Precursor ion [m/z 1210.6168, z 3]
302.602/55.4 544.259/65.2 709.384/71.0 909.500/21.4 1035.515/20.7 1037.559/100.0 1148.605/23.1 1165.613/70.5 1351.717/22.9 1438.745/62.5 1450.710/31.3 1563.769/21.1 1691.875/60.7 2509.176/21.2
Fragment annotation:
y11+ 1037.559
y7+ 709.384
y12+ 1165.613
b5+ 544.259
y15+ 1438.745
b15+ 1450.710
y14+ 1351.717
y9+ 909.500
Putative peptide: VSDEIIADGAATHGLLGASVQDASSVQGATVSGAYIAK
Probability correct: 60%
Next best: -
Measured neutral mass: 3628.829 Da

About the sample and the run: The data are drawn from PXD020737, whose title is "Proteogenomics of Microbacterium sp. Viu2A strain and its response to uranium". The sample was taken from Microbacterium sp. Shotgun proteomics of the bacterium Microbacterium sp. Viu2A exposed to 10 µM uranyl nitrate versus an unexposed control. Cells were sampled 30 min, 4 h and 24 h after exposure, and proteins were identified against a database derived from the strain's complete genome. Conditions of this sample: strain: Viu2A. Cleavage enzyme: trypsin. Instrument for these spectra: Q Exactive HF.